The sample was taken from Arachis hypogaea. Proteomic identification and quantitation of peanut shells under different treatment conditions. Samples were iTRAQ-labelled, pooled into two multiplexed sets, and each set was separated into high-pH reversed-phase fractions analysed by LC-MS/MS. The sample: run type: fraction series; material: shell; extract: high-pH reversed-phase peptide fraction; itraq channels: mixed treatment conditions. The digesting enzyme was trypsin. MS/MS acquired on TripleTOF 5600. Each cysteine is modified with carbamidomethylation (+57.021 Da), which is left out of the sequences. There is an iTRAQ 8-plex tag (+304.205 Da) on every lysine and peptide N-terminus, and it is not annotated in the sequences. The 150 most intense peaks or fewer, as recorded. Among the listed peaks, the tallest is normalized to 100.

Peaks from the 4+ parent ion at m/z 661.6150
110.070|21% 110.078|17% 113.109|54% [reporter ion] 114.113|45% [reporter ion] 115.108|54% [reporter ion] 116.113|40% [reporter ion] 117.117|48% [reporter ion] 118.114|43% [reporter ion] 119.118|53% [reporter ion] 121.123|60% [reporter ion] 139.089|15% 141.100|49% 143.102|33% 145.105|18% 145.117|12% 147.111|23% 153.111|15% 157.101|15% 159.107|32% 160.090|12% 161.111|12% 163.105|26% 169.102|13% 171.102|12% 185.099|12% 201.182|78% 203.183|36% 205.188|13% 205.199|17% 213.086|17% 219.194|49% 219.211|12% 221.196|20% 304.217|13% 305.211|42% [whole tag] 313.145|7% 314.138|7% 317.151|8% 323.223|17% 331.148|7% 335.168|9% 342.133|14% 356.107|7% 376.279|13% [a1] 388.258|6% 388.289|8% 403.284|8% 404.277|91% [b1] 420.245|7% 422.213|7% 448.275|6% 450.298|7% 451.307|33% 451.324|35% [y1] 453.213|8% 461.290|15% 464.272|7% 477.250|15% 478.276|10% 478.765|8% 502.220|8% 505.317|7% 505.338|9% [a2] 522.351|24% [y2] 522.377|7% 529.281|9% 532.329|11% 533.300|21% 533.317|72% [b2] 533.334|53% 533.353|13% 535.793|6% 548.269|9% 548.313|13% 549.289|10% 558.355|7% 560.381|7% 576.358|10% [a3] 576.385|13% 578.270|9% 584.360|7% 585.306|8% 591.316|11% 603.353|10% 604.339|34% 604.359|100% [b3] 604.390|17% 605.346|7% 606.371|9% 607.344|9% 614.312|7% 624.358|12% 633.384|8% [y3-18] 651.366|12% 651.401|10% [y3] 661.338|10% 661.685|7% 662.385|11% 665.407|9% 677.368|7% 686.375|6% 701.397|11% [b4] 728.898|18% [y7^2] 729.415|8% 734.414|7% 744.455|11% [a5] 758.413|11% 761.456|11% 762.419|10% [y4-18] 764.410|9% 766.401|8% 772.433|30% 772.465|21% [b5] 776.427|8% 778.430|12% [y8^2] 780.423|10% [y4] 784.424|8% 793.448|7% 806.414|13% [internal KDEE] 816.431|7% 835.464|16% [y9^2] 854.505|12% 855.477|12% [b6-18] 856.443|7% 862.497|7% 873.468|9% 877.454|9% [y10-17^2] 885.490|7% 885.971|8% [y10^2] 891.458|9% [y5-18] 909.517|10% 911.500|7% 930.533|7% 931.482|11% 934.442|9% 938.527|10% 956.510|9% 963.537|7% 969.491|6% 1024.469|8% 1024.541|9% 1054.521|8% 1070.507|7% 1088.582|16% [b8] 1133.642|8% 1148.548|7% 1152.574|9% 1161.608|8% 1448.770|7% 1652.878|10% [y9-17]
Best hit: VEAPATTNVKDEEEAK
Confidence: secure, 99%
Could also be: none in contention
Molecular formula: C93[13C]21H191N28[15N]3O39
Calculated monoisotopic mass: 2642.4531 Da
Precursor error: -8.4 ppm
Intensity explained: 40%
Bonds covered: 13 of 15
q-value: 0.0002
Neutral mass: 2642.431 Da
Residues whose order the peaks leave open: K10-E12